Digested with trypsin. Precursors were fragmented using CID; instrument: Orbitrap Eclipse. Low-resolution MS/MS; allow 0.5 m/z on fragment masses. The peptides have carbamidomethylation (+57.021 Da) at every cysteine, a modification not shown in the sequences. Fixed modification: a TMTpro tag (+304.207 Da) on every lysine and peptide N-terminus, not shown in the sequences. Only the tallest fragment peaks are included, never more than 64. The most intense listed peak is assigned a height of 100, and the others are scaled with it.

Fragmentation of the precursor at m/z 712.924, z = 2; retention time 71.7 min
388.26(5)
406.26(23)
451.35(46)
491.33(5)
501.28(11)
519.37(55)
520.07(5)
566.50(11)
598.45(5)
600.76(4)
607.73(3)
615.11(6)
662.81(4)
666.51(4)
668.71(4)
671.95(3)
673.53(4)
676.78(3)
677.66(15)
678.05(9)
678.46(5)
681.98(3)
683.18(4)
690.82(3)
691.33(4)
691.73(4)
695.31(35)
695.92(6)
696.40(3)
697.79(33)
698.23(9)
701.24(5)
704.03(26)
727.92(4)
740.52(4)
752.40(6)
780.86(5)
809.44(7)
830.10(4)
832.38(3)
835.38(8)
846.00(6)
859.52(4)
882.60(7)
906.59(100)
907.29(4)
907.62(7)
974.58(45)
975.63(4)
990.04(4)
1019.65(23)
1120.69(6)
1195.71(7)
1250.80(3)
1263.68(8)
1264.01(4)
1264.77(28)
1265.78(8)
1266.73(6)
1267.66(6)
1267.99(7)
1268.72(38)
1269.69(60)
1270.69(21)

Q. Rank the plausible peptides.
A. TLPGWDK (confidence 99%)

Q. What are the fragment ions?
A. 406.26 -> b1, 451.35 -> y1, 491.33 -> a2, 501.28 -> b2-H2O or y6-H2O²⁺, 519.37 -> b2, 566.50 -> y2, 598.45 -> b3-H2O, 673.53 -> b4, 704.03 -> prec-H2O²⁺, 752.40 -> y3, 809.44 -> y4, 859.52 -> b5, 906.59 -> y5, 974.58 -> b6, 975.63 -> b6 13C, 1019.65 -> y6

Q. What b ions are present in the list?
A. b1, b2, b4, b5 and b6.

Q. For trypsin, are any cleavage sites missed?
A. No, none.

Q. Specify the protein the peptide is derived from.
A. Secreted protein (KY5_4655c, A0A291QDY8), residues 112 to 118.

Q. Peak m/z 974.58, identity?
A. You are looking at b6 at m/z 974.58, which corresponds to the first 6 residues (TLPGWD), charge 1+.